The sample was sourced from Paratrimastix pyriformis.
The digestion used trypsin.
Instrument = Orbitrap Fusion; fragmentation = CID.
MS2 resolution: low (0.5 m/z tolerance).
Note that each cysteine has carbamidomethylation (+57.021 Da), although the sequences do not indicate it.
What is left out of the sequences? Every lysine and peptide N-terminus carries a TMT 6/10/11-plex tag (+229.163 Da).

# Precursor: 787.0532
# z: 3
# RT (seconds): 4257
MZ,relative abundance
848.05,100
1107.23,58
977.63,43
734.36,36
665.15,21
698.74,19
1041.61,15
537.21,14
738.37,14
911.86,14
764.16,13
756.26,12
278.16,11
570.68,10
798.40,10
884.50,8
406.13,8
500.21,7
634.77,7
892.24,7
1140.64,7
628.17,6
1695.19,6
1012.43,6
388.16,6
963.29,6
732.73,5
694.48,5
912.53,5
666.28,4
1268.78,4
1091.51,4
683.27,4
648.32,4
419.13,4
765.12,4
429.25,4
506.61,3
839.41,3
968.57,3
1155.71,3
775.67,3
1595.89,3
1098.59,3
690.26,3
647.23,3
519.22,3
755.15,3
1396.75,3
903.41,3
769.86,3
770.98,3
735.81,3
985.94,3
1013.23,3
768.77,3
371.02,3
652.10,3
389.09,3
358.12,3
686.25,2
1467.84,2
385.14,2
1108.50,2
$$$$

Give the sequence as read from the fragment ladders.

Precursor record: m/z 787.0532 | charge 3+ | neutral mass 2358.138 Da.

y ladder, read from the C-terminal end, beginning with water plus a proton (19.018):
y2 278.16: +259.14 = a gap that could be C(+57.02) + V, or M + Q
y3 406.13: +127.97 = Q
y4 537.21: +131.08 = M
y5 665.15: +127.94 = Q
y6 764.16: +99.01 = V
y7 892.24: +128.08 = Q
y8 963.29: +71.05 = A
y9 1091.51: +128.22 = Q
Spacing between the final y ion and MH+: 1267.64 = a stretch that the mass alone does not identify

The b-ion series, read from the N-terminus, with a start of 1.007 (one proton):
b1 358.12: +357.11 = Q with the terminal +229.16
b2 429.25: +71.13 = A
b3 500.21: +70.96 = A
b4 628.17: +127.96 = Q
b5 756.26: +128.09 = Q
b6 884.50: +128.24 = Q
b7 1012.43: +127.93 = Q
b8 1140.64: +128.21 = Q
b10 1396.75: +256.11 = a gap consistent with Q + Q
b11 1467.84: +71.09 = A
b12 1595.89: +128.05 = Q

b 1140.64 plus y 1091.51 differs from the neutral mass plus two protons by 128.00 = Q

The steps fix QAAQQQQQQQAQVQMQ[gap 259.14], where a mass stands for residues that they leave open.

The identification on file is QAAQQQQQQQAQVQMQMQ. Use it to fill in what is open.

259.14: MQ, 259.099 by calculation
Peptide mass: 2358.137 Da (calculated).

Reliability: confident
Marked peaks:
* 848.05 = b13^2+
* 1107.23 = b17^2+
* 977.63 = b15^2+
* 734.36 = b11^2+
* 665.15 = y5
* 698.74 = b10^2+
* 1041.61 = b16^2+
* 537.21 = y4
* 738.37 = b5-18
* 911.86 = b14^2+
* 764.16 = y6
* 756.26 = b5
* 278.16 = y2
* 570.68 = b8^2+
* 798.40 = b12^2+
* 884.50 = b6
* 406.13 = y3
* 500.21 = b3
* 634.77 = b9^2+
* 892.24 = y7
* 1140.64 = b8
* 628.17 = b4
* 1012.43 = b7
* 388.16 = y3-18
* 963.29 = y8
* 666.28 = y5 iso1
* 1091.51 = y9
* 765.12 = y6 iso1
* 429.25 = b2
* 968.57 = b15-18^2+
* 1595.89 = b12
* 647.23 = y5-18
* 519.22 = y4-18
* 1396.75 = b10
* 1013.23 = b7 iso1
* 358.12 = b1
* 1467.84 = b11